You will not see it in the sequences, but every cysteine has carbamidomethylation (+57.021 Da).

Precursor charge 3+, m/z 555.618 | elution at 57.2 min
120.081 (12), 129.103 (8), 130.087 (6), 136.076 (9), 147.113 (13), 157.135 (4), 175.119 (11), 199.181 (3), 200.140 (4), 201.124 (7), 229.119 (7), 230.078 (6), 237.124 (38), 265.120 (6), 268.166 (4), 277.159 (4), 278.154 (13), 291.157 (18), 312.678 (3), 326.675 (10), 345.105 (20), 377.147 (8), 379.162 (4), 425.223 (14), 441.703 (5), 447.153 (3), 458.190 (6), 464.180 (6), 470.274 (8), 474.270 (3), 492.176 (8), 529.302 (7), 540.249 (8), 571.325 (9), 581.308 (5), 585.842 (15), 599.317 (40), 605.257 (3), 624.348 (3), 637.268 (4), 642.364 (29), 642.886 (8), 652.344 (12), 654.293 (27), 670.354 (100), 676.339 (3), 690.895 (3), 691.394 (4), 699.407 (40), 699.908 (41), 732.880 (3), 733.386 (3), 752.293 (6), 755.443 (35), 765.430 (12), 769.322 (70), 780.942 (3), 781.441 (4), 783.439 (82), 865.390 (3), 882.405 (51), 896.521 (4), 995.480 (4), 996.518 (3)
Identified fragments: 147.113 (y1) | 278.154 (y2) | 425.223 (y3) | 540.249 (y4) | 654.293 (y5) | 769.322 (y6) | 882.405 (y7) | 441.703 (y7^2) | 229.119 (b2) | 129.103 (y1-18) | 130.087 (y1-17) | 637.268 (y5-17) | 752.293 (y6-17) | 201.124 (a2) | 345.105 (internal-DND) | 377.147 (internal-NDF) | 458.190 (internal-LDND) | 492.176 (internal-DNDF) | 120.081 (imm F)
Best candidate: DLIKEAILDNDFMK 0.90
Modified residues: none | Formula: C74H121N17O24S | Explained intensity: 32% | Bonds covered: 8 of 13 | Protein match: cGMP-dependent protein kinase 1 (PRKG1, Q13976) | Protein positions: 92-105 | Species: Homo sapiens | Measured neutral mass: 1663.832 Da

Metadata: Taxonomy: Homo sapiens. Peptides were generated by digestion with trypsin. Fragmentation technique: HCD.